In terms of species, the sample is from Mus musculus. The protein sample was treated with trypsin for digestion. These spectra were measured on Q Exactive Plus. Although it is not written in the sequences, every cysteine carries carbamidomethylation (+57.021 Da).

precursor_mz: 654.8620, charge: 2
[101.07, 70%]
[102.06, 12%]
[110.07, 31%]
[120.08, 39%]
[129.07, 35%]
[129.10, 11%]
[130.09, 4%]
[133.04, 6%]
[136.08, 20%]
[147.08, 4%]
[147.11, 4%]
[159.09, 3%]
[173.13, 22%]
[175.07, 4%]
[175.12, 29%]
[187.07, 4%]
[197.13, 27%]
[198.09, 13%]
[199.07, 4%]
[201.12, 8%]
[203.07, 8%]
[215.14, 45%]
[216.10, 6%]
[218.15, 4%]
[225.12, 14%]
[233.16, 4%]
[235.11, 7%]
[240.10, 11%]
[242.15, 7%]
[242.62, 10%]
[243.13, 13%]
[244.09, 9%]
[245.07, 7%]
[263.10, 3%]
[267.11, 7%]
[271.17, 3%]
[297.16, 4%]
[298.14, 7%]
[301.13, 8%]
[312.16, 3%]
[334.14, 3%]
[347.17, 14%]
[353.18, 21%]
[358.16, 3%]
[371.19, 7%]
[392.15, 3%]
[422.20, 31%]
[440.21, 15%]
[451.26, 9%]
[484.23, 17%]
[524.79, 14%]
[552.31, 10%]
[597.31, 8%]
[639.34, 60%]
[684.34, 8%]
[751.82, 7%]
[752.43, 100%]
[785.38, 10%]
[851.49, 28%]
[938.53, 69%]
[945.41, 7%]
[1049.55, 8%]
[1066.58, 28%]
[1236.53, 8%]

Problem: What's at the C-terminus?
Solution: Arginine, written R.

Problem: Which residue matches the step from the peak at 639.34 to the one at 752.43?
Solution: Delta = 113.09; match: leucine or isoleucine (L/I) (residue mass 113.08).

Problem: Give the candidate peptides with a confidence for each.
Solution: ELQSVLSTYLR 99%

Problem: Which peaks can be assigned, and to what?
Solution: 752.43: y_6, 101.07: immonium Q, 938.53: y_8, 639.34: y_5, 215.14: a_2, 175.12: y_1, 851.49: y_7, 1066.58: y_9, 173.13: internal-LS-CO, 353.18: b_3-H2O, 136.08: immonium Y, 440.21: b_4-H2O, 225.12: b_2-H2O, 524.79: y_9-H2O^2, 243.13: b_2, 198.09: internal-QS-H2O, 102.06: a_1, 552.31: y_4, 451.26: y_3, 201.12: internal-LS, 1049.55: y_9-NH3, 371.19: b_3, 242.15: internal-LQ, 216.10: internal-QS, 271.17: y_2-NH3

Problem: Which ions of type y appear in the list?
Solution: y1, y3, y4, y5, y6, y7, y8 and y9.

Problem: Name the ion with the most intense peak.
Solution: m/z 752.43 corresponds to y_6, i.e. the last 6 residues (LSTYLR), charge 1+.

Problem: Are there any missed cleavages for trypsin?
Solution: None were missed.